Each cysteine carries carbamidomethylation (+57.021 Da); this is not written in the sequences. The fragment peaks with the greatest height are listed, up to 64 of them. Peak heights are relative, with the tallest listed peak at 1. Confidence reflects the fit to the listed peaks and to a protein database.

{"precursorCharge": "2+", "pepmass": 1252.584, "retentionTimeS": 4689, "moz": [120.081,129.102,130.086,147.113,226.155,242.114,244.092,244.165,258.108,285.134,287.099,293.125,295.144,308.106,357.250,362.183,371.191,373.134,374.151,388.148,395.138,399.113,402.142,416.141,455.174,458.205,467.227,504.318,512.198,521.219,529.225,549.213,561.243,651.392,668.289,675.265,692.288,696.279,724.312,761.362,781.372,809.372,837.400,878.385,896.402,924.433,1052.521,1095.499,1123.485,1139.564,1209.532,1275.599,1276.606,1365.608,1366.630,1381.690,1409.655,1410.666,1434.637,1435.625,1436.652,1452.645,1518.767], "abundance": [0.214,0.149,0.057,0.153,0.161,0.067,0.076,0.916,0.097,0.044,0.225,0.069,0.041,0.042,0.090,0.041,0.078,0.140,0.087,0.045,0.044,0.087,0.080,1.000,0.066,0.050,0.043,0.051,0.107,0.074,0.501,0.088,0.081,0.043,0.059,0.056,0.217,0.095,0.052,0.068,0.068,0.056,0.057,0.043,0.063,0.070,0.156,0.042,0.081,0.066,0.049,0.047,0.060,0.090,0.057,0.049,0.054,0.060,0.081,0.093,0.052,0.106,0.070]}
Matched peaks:
* 147.113 = y1
* 244.165 = y2
* 357.250 = y3
* 504.318 = y4
* 651.392 = y5
* 1052.521 = y9
* 1139.564 = y10
* 1381.690 = y12
* 287.099 = b2
* 416.141 = b3
* 529.225 = b4
* 692.288 = b5
* 1123.485 = b8
* 1365.608 = b10
* 1452.645 = b11
* 129.102 = y1-H2O
* 130.086 = y1-NH3
* 226.155 = y2-H2O
* 399.113 = b3-NH3
* 512.198 = b4-NH3
* 675.265 = b5-NH3
* 1434.637 = b11-H2O
* 1435.625 = b11-NH3
* 388.148 = a3
* 242.114 = int. SPG
* 258.108 = int. QE
* 285.134 = int. FH
* 295.144 = int. FF
* 308.106 = int. CF
* 371.191 = int. QEL
* 395.138 = int. SCF
* 402.142 = int. PGSC
* 455.174 = int. CFF
* 458.205 = int. YFF
* 467.227 = int. HELS
* 549.213 = int. PGSCF
* 561.243 = int. FFHE
* 696.279 = int. PGSCFF
* 120.081 = imm F
Peptide: [Carbamyl]-DQELYFFHELSPGSCFFLPK, firm
Mods: carbamylation on the N-terminus
Share of listed intensity explained: 79%
Protein match: Threonine--tRNA ligase 1, cytoplasmic (TARS1, P26639)
Location: 329-348
Species: Homo sapiens
Measured neutral mass: 2503.153 Da

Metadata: Sample origin: Homo sapiens. Conditions of this sample: clinical group: histologically normal; time: adult; material: monocytes; extract: basic reversed-phase peptide fractionation; method: basic reversed-phase fractionation, LTQ Orbitrap Elite; fraction: 03. Proteolysis: trypsin. Frag. method: HCD.